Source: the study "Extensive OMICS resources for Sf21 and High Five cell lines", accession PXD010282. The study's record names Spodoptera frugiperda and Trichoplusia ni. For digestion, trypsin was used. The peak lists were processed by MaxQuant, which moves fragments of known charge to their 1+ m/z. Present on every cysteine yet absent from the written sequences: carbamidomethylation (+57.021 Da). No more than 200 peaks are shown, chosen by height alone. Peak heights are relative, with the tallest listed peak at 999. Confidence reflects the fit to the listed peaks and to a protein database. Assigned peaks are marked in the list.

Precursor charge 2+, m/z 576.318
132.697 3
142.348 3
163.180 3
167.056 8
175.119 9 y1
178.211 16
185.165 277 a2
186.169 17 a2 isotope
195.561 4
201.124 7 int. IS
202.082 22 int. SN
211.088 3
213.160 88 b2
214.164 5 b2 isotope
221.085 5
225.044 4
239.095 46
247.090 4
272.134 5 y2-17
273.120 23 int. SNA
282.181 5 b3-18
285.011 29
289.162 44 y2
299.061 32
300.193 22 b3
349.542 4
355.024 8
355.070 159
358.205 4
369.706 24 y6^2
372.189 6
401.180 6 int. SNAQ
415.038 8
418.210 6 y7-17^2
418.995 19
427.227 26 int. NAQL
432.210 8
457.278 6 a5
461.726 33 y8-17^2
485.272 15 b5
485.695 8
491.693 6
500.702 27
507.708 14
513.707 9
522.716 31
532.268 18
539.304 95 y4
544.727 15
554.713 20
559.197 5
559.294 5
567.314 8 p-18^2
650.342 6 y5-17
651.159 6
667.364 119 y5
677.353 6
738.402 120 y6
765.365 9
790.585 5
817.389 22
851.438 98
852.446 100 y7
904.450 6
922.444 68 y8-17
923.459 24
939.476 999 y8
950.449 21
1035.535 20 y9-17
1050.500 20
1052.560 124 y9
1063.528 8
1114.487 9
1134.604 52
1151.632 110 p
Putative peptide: VISNAQLHNR
Assignment confidence: very high
Other possibilities: none in contention
PTMs: none; Molecular formula: C48H82N18O15; Bonds covered: 8 of 9; Protein: Phospholipase A-2-activating protein (LOC113502317, A0A7E5WG13); Location: 735-744; Organism: Trichoplusia ni; Precursor neutral mass: 1150.621 Da